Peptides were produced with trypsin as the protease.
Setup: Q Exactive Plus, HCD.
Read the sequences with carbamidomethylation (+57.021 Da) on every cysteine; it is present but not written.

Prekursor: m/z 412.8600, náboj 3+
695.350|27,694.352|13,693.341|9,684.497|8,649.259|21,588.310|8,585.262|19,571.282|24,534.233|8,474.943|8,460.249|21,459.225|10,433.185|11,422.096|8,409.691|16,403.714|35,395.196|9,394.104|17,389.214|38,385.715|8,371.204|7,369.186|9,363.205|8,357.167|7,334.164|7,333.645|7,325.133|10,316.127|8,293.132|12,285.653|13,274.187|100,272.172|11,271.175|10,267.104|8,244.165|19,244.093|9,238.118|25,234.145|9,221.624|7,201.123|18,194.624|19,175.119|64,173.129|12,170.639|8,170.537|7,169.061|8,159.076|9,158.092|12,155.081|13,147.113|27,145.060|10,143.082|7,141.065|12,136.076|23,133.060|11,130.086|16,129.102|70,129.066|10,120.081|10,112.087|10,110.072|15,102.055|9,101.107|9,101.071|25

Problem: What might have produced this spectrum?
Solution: M[+15.9949]RETDQADVR
Certainty: 99%

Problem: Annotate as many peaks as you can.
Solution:
  101.071 imm(Q)
  102.055 imm(E)
  112.087 imm(R-NH3)
  158.092 y1-NH3
  175.119 y1
  221.624 y4-H2O++
  274.187 y2
  285.653 y5-H2O++
  316.127 b5-H2O++
  325.133 b5++
  369.186 b3-CH4SO
  371.204 y3-H2O
  389.214 y3
  433.185 b3
  460.249 y4
  534.233 b4
  571.282 y5-NH3
  585.262 b5-CH4SO
  588.310 y5
  649.259 b5

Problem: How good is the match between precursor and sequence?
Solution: m/z (calc) = 412.8594; error = +1.4 ppm.

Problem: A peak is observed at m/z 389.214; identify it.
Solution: m/z 389.214, ion y3, the last 3 residues (DVR), charge 1+.

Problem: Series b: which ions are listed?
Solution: b3, b4 and b5.

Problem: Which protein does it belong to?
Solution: DNA-directed RNA polymerase subunit (AXG93_4542s1070, A0A176W301), residues 292 to 301; the same sequence is also encoded elsewhere (other genes: 1).